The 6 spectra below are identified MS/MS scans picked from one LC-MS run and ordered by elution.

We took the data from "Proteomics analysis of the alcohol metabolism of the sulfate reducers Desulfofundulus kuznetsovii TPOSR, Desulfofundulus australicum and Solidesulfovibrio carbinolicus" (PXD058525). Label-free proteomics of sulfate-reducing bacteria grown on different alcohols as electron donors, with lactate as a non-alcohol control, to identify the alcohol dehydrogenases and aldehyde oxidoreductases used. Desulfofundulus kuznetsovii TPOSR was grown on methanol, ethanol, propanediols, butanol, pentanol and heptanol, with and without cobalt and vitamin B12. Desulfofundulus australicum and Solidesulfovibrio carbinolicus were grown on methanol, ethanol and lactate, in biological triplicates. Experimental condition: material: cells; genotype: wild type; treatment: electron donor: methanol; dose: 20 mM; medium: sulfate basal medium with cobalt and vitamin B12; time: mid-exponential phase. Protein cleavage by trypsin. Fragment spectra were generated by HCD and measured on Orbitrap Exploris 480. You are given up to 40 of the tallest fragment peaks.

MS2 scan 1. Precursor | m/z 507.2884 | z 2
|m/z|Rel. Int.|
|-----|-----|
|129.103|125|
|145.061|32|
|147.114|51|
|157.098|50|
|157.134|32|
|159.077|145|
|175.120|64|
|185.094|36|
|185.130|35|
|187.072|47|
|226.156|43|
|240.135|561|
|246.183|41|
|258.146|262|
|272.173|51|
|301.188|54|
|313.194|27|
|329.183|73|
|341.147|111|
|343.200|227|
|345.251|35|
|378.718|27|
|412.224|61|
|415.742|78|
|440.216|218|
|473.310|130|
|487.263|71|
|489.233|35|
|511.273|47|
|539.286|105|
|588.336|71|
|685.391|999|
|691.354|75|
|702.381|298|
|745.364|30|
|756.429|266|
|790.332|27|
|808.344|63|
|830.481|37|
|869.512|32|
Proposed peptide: GSLAPDGAVVK
Probability: 99%
Not ruled out: -
Molecular formula: C44H76N12O15
Precursor error: +6.8 ppm
Cleavages seen: 8 of 10
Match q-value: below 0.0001
Order taken from the database: G1-S2, G7-A8
Annotation:
129.103 y1-H2O+
145.061 b2+
147.114 y1+
157.134 int. LA-CO
185.130 int. LA
240.135 b3-H2O+
246.183 y2+
258.146 b3+
301.188 a4+
329.183 b4+
341.147 int. APDG
343.200 y7++
345.251 y3+
378.718 y8++
440.216 int. PDGAV
473.310 y5+
539.286 int. PDGAVV
588.336 y6+
685.391 y7+
756.429 y8+
869.512 y9+

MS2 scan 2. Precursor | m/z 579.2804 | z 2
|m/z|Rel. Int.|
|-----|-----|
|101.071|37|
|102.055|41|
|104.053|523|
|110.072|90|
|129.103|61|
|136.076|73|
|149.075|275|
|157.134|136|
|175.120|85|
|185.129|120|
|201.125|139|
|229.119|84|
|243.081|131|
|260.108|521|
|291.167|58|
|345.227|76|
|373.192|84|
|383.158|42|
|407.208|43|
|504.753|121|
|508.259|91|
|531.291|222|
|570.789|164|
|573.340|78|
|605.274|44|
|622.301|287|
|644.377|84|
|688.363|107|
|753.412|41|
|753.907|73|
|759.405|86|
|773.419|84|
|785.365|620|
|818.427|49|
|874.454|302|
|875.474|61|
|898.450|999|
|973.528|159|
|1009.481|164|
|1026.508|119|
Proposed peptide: MQLYNTMTR
Probability: 99%
Not ruled out: -
Molecular formula: C48H80N14O15S2
Precursor error: +8.1 ppm
Cleavages seen: 7 of 8
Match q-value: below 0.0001
Order taken from the database: M7-T8
Annotation:
101.071 imm. Q
104.053 imm. M
136.076 imm. Y
175.120 y1+
243.081 b2-NH3+
260.108 b2+
373.192 b3+
407.208 y3+
504.753 y8-H2O++
508.259 y4+
605.274 y5-NH3+
622.301 y5+
785.365 y6+
898.450 y7+
1009.481 y8-NH3+
1026.508 y8+

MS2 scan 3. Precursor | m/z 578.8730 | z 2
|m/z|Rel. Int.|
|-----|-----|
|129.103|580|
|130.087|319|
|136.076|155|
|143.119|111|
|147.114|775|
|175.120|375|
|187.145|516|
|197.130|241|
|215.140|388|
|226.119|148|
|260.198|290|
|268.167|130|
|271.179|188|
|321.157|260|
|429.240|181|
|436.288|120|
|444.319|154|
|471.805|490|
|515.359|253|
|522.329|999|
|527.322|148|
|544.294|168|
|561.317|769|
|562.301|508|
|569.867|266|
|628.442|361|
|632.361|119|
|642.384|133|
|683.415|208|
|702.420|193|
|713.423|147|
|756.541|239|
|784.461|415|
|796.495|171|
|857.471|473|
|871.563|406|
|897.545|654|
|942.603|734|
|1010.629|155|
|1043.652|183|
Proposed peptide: LTADKLAALIK
Probability: 99%
Not ruled out: -
Molecular formula: C53H97N13O15
Precursor error: +7.5 ppm
Cleavages seen: 10 of 10
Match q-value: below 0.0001
Order taken from the database: none
Annotation:
129.103 y1-H2O+
130.087 y1-NH3+
147.114 y1+
187.145 a2+
197.130 b2-H2O+
215.140 b2+
260.198 y2+
268.167 b3-H2O+
436.288 y8++
444.319 y4+
471.805 y9++
515.359 y5+
522.329 y10++
569.867 precursor-H2O++
628.442 y6+
642.384 b6+
713.423 b7+
756.541 y7+
784.461 b8+
871.563 y8+
897.545 b9+
942.603 y9+
1010.629 b10+
1043.652 y10+

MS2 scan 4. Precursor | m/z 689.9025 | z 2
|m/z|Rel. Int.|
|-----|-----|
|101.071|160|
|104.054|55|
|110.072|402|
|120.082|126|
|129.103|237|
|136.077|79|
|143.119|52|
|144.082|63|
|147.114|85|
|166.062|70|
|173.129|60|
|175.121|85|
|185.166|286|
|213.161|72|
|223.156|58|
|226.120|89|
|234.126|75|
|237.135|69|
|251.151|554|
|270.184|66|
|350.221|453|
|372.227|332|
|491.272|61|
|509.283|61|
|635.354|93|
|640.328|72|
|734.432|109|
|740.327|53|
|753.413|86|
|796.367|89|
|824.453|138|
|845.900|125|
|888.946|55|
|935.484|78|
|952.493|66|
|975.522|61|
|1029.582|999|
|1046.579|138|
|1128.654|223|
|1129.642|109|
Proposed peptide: LHVPEILAVMTR
Probability: 90%
Not ruled out: -
Molecular formula: C62H107N17O16S
Precursor error: +7.4 ppm
Cleavages seen: 3 of 11
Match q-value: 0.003
Order taken from the database: L1-H2, P4-T11
Annotation:
104.054 imm. M
110.072 imm. H
175.121 y1+
223.156 a2+
237.135 int. HV
251.151 b2+
350.221 b3+
1029.582 y9+
1128.654 y10+

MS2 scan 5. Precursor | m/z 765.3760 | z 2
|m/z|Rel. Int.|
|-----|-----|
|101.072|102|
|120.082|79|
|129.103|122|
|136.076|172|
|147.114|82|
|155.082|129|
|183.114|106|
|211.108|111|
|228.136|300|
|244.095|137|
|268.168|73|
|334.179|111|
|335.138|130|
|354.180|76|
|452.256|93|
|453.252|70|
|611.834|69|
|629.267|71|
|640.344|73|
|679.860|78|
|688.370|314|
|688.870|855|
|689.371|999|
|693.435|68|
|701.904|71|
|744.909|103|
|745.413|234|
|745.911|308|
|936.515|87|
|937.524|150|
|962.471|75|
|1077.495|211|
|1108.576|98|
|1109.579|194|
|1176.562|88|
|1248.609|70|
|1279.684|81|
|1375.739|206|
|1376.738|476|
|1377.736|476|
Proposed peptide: GPQAVDEIVDAMER
Probability: 90%
Not ruled out: -
Molecular formula: C63H104N18O24S
Precursor error: +11.9 ppm
Cleavages seen: 4 of 13
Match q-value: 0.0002
Order taken from the database: G1-P2, Q3-A4, E7-R14
Annotation:
101.072 imm. Q
155.082 b2+
354.180 b4+
453.252 b5+
962.471 y8+
1077.495 y9+
1176.562 y10+
Looks chimeric with: LNENGYILPGLGDAGDKIFGTK (3+, m/z 764.74): y1+ 147.114, b2+ 228.136, y4+ 452.256, y6+ 693.435, y11+ 1108.576, y14+ 1375.739

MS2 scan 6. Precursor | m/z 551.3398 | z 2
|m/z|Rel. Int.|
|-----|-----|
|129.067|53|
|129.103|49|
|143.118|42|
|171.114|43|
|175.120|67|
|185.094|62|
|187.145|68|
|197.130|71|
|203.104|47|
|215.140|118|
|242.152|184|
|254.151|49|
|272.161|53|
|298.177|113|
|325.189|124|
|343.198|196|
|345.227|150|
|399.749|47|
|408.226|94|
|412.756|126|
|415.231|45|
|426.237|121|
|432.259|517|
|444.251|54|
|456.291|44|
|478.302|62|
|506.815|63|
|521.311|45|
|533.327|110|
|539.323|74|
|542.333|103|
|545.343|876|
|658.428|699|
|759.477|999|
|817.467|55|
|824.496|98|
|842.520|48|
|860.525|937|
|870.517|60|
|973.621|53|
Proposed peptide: AGLTTLLSGLR
Probability: 99%
Not ruled out: -
Molecular formula: C48H88N14O15
Precursor error: +8.8 ppm
Cleavages seen: 8 of 10
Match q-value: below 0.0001
Order taken from the database: A1-G2, G9-L10
Annotation:
129.067 b2+
143.118 int. GL-CO
171.114 int. GL
175.120 y1+
185.094 int. TT-H2O
187.145 int. LT-CO
197.130 int. LT-H2O
203.104 int. TT
215.140 int. LT
242.152 b3+
254.151 int. GLT-H2O
272.161 int. GLT
325.189 b4-H2O+
343.198 b4+
345.227 y3+
415.231 y4-NH3+
426.237 b5-H2O+
432.259 y4+
444.251 b5+
478.302 y9-H2O++
506.815 y10-H2O++
539.323 b6-H2O+
542.333 precursor-H2O++
545.343 y5+
658.428 y6+
759.477 y7+
842.520 y8-H2O+
860.525 y8+